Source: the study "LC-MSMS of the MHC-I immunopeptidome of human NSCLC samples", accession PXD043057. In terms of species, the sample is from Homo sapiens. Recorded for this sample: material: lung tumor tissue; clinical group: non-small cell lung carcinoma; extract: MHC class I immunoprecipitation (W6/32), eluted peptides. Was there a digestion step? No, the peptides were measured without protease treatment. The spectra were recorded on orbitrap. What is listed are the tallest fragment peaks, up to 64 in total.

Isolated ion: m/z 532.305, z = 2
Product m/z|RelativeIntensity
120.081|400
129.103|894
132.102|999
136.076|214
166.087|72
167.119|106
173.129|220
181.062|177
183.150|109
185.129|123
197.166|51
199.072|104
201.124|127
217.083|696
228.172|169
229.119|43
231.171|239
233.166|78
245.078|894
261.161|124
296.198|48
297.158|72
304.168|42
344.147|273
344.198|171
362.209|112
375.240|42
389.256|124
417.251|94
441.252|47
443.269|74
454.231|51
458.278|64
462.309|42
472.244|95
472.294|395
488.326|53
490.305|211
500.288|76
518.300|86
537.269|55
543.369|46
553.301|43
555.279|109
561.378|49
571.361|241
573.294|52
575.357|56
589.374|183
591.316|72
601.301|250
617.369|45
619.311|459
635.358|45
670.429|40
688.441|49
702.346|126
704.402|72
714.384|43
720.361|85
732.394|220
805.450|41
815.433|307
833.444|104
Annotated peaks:
* 132.10 = y1 +L
* 231.17 = y2 +V
* 245.08 = b2 +DE
* 344.15 = b3 +V
* 472.24 = b4 +K
* 619.31 = b5 +F
* 732.39 = b6 +L
* 833.44 = b7 +T
* 454.23 = b4-H2O
* 601.30 = b5-H2O
* 714.38 = b6-H2O
* 815.43 = b7-H2O
* 217.08 = a2
* 591.32 = a5
* 704.40 = a6
* 805.45 = a7
* 173.13 = int. TV-CO
* 201.12 = int. TV
* 228.17 = int. VK
* 229.12 = int. EV
* 233.17 = int. FL-CO
* 261.16 = int. FL
* 344.20 = int. FLT-H2O
* 362.21 = int. FLT
* 375.24 = int. VKF
* 389.26 = int. KFL
* 488.33 = int. VKFL
* 490.31 = int. KFLT
* 120.08 = imm(F)
Top hit: DEVKFLTVL
Certainty: almost certain
PTMs: none
Monoisotopic mass: 1062.5961 Da
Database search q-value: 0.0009
Protein's organism: Homo sapiens
Measured neutral mass: 1062.595 Da
Order taken from the database: D1-E2